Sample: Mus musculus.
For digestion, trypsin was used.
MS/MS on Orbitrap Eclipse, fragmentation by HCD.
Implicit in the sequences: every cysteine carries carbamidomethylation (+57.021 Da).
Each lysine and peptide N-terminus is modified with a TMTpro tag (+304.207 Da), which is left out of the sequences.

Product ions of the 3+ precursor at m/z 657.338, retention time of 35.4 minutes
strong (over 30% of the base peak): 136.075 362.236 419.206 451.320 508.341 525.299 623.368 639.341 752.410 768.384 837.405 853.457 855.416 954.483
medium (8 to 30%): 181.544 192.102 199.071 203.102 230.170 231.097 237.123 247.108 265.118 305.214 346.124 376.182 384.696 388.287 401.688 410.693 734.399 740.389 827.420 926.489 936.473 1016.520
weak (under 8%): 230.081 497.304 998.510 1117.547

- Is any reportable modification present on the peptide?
  No modifications to list.

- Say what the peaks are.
  451.320  y1
508.341  y2
623.368  y3
752.410  y4
853.457  y5
1016.520  y6
362.236  b1
525.299  b2
639.341  b3
768.384  b4
855.416  b5
954.483  b6
1117.547  b7
734.399  y4-H2O
998.510  y6-H2O
837.405  b5-H2O
936.473  b6-H2O
497.304  a2
740.389  a4
827.420  a5
926.489  a6
203.102  int TE-CO
231.097  int TE
237.123  int YT-CO
247.108  int YT-H2O
265.118  int YT
346.124  int TED
136.075  imm(Y)
305.214  tag ion

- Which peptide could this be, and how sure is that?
  GYNESVYTEDGK (prob. 0.99)

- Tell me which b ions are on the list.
  b1, b2, b3, b4, b5, b6 and b7.

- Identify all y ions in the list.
  y1, y2, y3, y4, y5 and y6.

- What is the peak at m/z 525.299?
  What appears at m/z 525.299 is b2, namely the first 2 residues (GY), charge 1+.